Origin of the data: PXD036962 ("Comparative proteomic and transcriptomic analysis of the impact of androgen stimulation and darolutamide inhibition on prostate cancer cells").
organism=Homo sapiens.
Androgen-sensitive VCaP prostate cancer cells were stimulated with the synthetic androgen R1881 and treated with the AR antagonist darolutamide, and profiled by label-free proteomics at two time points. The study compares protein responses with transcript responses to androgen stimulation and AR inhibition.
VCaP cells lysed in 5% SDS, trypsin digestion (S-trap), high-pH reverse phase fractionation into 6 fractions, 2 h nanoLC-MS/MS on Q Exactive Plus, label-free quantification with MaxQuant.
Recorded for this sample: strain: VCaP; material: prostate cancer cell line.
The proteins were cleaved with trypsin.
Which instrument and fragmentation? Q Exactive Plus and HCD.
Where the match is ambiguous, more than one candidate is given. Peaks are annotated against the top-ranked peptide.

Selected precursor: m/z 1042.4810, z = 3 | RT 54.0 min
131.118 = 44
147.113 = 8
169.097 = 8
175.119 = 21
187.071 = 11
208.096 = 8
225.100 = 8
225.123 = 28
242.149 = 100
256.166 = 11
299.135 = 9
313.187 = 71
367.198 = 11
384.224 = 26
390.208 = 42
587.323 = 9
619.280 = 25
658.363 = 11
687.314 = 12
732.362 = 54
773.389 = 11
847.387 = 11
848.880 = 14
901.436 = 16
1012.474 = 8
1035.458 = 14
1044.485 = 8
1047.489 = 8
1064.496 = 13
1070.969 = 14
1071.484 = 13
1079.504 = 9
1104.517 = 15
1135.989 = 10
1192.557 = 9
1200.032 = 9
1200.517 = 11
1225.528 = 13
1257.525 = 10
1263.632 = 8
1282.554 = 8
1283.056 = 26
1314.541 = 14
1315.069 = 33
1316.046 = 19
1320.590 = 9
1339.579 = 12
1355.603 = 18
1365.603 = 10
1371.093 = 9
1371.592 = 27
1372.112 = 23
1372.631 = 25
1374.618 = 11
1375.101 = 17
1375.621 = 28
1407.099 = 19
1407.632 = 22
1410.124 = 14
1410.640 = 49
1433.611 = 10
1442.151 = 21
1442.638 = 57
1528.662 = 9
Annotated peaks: no assignments
Shortlist: no peptide assigned